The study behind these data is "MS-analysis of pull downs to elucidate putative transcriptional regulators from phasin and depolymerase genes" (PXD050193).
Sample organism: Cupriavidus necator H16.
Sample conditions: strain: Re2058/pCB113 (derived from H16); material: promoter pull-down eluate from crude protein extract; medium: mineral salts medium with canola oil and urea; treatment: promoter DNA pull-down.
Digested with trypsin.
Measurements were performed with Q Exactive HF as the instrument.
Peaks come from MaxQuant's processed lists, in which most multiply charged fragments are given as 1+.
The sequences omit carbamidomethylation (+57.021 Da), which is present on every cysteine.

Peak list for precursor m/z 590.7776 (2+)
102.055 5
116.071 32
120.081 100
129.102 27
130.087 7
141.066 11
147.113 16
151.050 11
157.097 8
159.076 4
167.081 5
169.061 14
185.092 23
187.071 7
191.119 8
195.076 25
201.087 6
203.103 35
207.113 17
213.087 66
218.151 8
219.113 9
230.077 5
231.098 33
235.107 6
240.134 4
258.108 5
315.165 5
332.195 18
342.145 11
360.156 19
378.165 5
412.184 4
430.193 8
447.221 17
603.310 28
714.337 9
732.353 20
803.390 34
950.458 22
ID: [Acetyl]-TSFAEGVDNAK (85%) / another sequence or form (15%)
Mods: acetylation on the N-terminus
Calculated monoisotopic mass: 1179.5408 Da
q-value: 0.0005
Protein match: Phasin (phaP1, Q0KBV4)
Position in protein: 43-53
Measured neutral mass: 1179.541 Da
Residues the ladder does not order: T1-S2, G6-V7
Peak identities: 102.055 -> E immonium; 116.071 -> a1; 120.081 -> F immonium; 129.102 -> y1-18; 130.087 -> y1-17; 147.113 -> y1; 157.097 -> internal GV; 159.076 -> internal EG-28; 169.061 -> internal EG-18; 187.071 -> internal EG; 191.119 -> internal FA-28; 201.087 -> internal AE; 203.103 -> a2; 207.113 -> internal SF-28; 213.087 -> b2-18; 218.151 -> y2; 219.113 -> internal FA; 230.077 -> internal DN; 231.098 -> b2; 235.107 -> internal SF; 258.108 -> internal AEG; 315.165 -> y3-17; 332.195 -> y3; 360.156 -> b3-18; 378.165 -> b3; 430.193 -> y4-17; 447.221 -> y4; 603.310 -> y6; 714.337 -> y7-18; 732.353 -> y7; 803.390 -> y8; 950.458 -> y9